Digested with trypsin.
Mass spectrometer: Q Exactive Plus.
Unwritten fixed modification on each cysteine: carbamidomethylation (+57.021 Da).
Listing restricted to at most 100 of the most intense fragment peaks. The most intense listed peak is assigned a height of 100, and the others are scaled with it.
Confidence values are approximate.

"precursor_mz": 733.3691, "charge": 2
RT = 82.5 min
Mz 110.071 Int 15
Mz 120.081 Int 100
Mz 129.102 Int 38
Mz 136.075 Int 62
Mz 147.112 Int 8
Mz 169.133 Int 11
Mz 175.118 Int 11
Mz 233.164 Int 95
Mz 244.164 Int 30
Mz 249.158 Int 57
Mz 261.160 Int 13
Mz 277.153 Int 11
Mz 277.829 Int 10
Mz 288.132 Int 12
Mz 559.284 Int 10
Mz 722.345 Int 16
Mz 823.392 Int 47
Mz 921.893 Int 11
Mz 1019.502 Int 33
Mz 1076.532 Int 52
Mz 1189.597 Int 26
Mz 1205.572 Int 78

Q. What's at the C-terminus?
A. R, arginine.

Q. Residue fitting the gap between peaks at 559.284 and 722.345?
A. Subtraction gives 163.061, which matches the residue mass of tyrosine (Y) (163.063).

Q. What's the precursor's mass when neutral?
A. Result 1464.724 Da; calc: (m/z − 1.00728) × 2.

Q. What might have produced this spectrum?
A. {"FIEGPVTYSEAPR": "secure"}

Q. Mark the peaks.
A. immonium F at 120.081; a(2) at 233.164; y(11) at 1205.572; immonium Y at 136.075; y(10) at 1076.532; y(7) at 823.392; y(9) at 1019.502; y(6) at 722.345; b(2) at 261.160; y(1) at 175.118; y(5) at 559.284